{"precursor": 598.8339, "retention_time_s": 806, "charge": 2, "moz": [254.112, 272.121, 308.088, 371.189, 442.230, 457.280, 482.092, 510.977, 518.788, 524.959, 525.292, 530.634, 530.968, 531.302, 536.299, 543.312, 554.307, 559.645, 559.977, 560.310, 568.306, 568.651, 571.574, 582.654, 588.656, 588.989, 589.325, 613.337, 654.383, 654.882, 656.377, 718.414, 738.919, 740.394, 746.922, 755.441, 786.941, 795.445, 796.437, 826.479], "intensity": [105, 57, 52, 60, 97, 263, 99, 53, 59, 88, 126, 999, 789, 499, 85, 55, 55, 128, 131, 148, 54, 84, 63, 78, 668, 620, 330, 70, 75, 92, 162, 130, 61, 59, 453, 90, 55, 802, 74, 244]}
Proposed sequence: SPSVAVAQPKAAA
ID confidence: almost certain
Formula: C52H89N15O17; Precursor mass error: -2.4 ppm; Bonds covered: 7 of 12; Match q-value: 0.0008; Protein: Electrogenic aspartate/glutamate antiporter SLC25A12, mitochondrial (Slc25a12, Q8BH59); Position in protein: 662-674
What each peak is:
254.112 → b3-H2O
272.121 → b3
371.189 → b4
442.230 → b5
457.280 → y5
518.788 → b11^2
554.307 → b12^2
568.306 → y6-NH3
656.377 → y7
740.394 → b8
755.441 → y8
826.479 → y9

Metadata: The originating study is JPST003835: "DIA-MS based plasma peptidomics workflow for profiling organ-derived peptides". The sample analysed here came from Mus musculus. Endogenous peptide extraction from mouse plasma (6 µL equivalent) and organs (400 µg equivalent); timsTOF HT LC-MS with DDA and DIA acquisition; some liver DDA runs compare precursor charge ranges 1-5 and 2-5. The sample: material: kidney; extract: endogenous peptide extract. No protease was added before measurement. MS used: timsTOF HT.